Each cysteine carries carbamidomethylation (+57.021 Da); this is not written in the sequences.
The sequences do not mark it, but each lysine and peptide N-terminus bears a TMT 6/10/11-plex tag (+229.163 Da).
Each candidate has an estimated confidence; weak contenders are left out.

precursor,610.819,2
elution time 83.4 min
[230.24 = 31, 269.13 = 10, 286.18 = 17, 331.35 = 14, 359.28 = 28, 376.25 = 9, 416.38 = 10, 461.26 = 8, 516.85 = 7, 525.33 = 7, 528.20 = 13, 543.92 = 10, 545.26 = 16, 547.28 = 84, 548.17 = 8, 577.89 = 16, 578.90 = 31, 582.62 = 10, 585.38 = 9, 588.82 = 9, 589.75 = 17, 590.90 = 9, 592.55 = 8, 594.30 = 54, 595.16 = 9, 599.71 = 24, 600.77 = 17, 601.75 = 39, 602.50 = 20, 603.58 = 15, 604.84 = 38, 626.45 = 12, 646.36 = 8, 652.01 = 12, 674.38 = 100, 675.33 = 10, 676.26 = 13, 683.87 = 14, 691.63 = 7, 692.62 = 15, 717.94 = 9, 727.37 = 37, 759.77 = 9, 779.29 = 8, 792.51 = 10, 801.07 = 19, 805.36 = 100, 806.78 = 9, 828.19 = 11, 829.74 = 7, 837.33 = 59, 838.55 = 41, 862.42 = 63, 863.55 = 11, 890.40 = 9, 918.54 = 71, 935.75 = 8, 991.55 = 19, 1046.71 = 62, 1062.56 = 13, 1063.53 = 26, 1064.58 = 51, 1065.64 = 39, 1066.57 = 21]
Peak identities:
416.38 → y_3
547.28 → y_4
676.26 → y_5
862.42 → y_6
359.28 → b_1
545.26 → b_2
674.38 → b_3
805.36 → b_4
918.54 → b_5
286.18 → y_2-17
331.35 → a_1
646.36 → a_3
601.75 → parent-18^2+
548.17 → y_4 isotope
675.33 → b_3 isotope
863.55 → y_6 isotope
Candidate sequences:
1. EWEMIQR (very high)
PTMs: only the fixed ones
Calculated mass: 1219.6222 Da
Cleavages seen: 5 of 6
Species: Paratrimastix pyriformis
Order taken from the database: Q6-R7

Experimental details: Taxonomy: Paratrimastix pyriformis. Sample details: material: cells; tmt channels: differential centrifugation subcellular fractions (LOPIT). The proteins were cleaved with trypsin. Which instrument and fragmentation? Orbitrap Fusion and CID. Low-resolution MS/MS; allow 0.5 m/z on fragment masses.